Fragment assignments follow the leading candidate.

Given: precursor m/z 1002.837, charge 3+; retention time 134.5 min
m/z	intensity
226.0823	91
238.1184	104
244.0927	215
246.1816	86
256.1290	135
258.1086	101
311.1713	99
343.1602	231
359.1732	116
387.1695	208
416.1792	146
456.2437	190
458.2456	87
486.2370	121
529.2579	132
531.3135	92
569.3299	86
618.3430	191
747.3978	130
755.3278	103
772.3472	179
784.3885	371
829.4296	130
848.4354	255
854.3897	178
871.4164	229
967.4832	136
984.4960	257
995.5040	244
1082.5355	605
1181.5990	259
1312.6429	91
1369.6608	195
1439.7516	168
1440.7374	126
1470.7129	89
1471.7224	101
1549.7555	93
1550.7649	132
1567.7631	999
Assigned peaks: 246.1816 y2, 531.3135 y5, 618.3430 y6, 747.3978 y7, 848.4354 y8, 995.5040 y9, 1082.5355 y10, 1181.5990 y11, 1312.6429 y12, 1369.6608 y13, 1470.7129 y14, 1567.7631 y15, 784.3885 y15^2+, 416.1792 b4, 529.2579 b5, 772.3472 b7, 871.4164 b8, 984.4960 b9, 1439.7516 b13, 1549.7555 y15-18, 755.3278 b7-17, 854.3897 b8-17, 967.4832 b9-17, 226.0823 int. NE-18, 238.1184 int. PTG-18, 244.0927 int. NE, 256.1290 int. PTG, 258.1086 int. QE, 343.1602 int. NEV, 387.1695 int. PTGM, 456.2437 int. LNEV, 486.2370 int. PTGMV, 1471.7224 y14 isotope, 1550.7649 y15-18 isotope
Best match: SAQELNEVLVENIPTGMVSFTESGEVVK
Conf.: 99%
Share of listed intensity explained: 91% | Bond coverage: 17 of 27 | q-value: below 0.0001 | Protein match: histidine kinase (B9G79_11280, A0A1Z3N9I2) | Protein positions: 191-218 | Species: Bdellovibrio bacteriovorus

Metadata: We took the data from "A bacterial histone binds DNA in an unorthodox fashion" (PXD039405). The sample: organism: Bdellovibrio bacteriovorus; material: cells; extract: whole cell extract; method: Q Exactive, HCD, 120 min gradient. For digestion, trypsin was used. For these spectra the fragmentation method was HCD.